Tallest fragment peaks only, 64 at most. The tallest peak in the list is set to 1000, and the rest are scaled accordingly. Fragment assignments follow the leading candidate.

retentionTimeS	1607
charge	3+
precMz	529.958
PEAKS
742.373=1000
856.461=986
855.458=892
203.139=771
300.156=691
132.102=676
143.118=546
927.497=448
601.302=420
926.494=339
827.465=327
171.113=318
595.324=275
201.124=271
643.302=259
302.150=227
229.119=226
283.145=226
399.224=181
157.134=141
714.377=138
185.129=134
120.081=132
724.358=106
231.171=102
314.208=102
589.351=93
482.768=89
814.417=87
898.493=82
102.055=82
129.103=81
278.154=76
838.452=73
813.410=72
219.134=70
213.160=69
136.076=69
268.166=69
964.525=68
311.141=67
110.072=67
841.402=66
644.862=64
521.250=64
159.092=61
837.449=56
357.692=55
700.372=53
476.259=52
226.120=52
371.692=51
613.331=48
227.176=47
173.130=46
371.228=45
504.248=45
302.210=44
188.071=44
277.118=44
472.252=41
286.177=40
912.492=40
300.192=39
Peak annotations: 102.055 = immonium E | 110.072 = immonium H | 129.103 = y1-H2O | 143.118 = a2 | 171.113 = b2 | 278.154 = y2 | 300.156 = b3 | 357.692 = y6^2 | 371.228 = a4 | 399.224 = b4 | 476.259 = internal PQHL | 482.768 = y8^2 | 504.248 = y4 | 595.324 = y10^2 | 601.302 = y5 | 644.862 = y11^2 | 700.372 = y12-H2O^2 | 714.377 = y6 | 827.465 = y7 | 856.461 = b8-H2O | 964.525 = y8
ID: GLEVPQHLIPPEMK
Estimated confidence: 99%
Modified residues: none; Calculated monoisotopic mass: 1586.8490 Da; Backbone bonds with an ion: 9 of 13; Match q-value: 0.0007; Protein match: TRAP transporter solute receptor, TAXI family (SAMN02745218_00589, A0A1M4UWW6); Peptide ends: one end was not made by the enzyme

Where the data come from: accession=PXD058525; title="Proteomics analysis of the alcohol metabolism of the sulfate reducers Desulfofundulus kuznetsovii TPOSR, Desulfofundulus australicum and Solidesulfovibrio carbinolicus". Recorded for this sample: organism: Desulfofundulus kuznetsovii; strain: TPOSR; material: cells; genotype: wild type; treatment: electron donor: butanol; dose: 5 mM; medium: sulfate basal medium with cobalt and vitamin B12; time: mid-exponential phase; setting: 55 °C. Protease for the digest: trypsin. Instrument used: Orbitrap Exploris 480. Fragmentation used: HCD.